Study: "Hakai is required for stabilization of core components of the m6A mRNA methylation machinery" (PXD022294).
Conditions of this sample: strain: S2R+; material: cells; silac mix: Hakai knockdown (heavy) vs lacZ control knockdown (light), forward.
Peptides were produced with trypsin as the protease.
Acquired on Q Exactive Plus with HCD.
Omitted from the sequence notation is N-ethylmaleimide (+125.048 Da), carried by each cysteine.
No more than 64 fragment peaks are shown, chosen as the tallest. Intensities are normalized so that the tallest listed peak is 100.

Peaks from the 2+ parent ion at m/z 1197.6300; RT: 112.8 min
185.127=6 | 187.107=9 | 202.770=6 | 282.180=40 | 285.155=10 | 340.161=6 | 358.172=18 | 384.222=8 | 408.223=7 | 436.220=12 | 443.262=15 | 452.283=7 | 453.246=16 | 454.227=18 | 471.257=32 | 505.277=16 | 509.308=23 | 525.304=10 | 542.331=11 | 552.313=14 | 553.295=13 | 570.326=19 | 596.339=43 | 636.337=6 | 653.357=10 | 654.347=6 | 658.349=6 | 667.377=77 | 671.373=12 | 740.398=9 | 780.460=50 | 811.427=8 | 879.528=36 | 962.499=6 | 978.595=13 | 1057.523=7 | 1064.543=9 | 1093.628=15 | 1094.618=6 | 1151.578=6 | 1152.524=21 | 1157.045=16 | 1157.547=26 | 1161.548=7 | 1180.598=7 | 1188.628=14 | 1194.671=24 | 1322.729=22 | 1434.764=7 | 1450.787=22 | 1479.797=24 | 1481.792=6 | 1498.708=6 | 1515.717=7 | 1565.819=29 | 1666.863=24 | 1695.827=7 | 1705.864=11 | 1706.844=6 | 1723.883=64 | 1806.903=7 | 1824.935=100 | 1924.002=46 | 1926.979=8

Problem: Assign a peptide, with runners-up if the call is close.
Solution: SVGNIVTGTDQQTDVVIASGGLPR(+10)
Certainty: high, 99%
Close rivals: none

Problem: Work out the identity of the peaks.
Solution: {"y1": 185.13, "y2": 282.18, "y4": 452.28, "y5": 509.31, "y6": 596.34, "y7": 667.38, "y8": 780.46, "y9": 879.53, "y10": 978.60, "y11": 1093.63, "y12": 1194.67, "y13": 1322.73, "y14": 1450.79, "y15": 1565.82, "y16": 1666.86, "y17": 1723.88, "y18": 1824.94, "y19": 1924.00, "y19²⁺": 962.50, "b2": 187.11, "b4": 358.17, "b5": 471.26, "b6": 570.33, "b7": 671.37, "b15": 1515.72, "y17-H2O": 1705.86, "y17-NH3": 1706.84, "b4-H2O": 340.16, "b5-H2O": 453.25, "b5-NH3": 454.23, "b6-H2O": 552.31, "b6-NH3": 553.30, "b7-H2O": 653.36, "b7-NH3": 654.35, "b9-H2O": 811.43, "b15-NH3": 1498.71, "a5": 443.26, "a6": 542.33, "p-H2O²⁺": 1188.63, "int GNI": 285.16, "int VGNI": 384.22}

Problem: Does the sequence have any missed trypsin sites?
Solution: No missed sites.

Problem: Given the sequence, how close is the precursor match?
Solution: Expected m/z 1197.6286; deviation +1.2 ppm.

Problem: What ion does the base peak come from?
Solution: m/z 1824.935 = y18; the last 18 residues (TGTDQQTDVVIASGGLPR), charge 1+.

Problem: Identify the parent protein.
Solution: Importin subunit alpha (Pen, P52295), residues 305 to 328.